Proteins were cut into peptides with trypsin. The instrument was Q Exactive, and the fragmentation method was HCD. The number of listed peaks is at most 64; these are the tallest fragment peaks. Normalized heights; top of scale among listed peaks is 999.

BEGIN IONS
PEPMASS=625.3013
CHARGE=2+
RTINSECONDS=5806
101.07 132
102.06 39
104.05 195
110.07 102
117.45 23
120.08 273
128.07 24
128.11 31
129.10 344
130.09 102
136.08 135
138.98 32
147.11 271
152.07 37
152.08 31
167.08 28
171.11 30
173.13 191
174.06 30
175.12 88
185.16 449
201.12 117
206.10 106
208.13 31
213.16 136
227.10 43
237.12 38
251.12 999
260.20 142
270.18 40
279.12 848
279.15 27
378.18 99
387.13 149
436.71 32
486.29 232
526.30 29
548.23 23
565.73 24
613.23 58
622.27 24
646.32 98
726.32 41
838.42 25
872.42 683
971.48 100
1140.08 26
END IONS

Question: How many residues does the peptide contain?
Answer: 10 residues long.

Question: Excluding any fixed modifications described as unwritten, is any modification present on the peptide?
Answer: Yes, it carries carbamidomethylation on C6.

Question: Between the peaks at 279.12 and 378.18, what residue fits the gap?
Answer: The gap is 99.06, which matches valine (V), residue mass 99.07.

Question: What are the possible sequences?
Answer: MFVPEC[Carbamidomethyl]PELK
Chance of being right: 99%

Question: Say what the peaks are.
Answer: 102.06 = immonium E | 104.05 = immonium M | 120.08 = immonium F | 129.10 = y1-H2O | 130.09 = y1-NH3 | 147.11 = y1 | 227.10 = internal PE | 251.12 = a2 | 260.20 = y2 | 279.12 = b2 | 378.18 = b3 | 387.13 = internal PEC[Carbamidomethyl] | 436.71 = y7^2 | 486.29 = y4 | 613.23 = internal PEC[Carbamidomethyl]PE | 646.32 = y5 | 872.42 = y7 | 971.48 = y8

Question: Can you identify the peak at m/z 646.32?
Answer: m/z 646.32 is assigned as y5, that is, the last 5 residues (CPELK), charge 1+.

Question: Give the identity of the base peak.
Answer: m/z 251.12: a2, the first 2 residues (MF), charge 1+, minus CO.

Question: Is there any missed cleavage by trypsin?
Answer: No missed sites.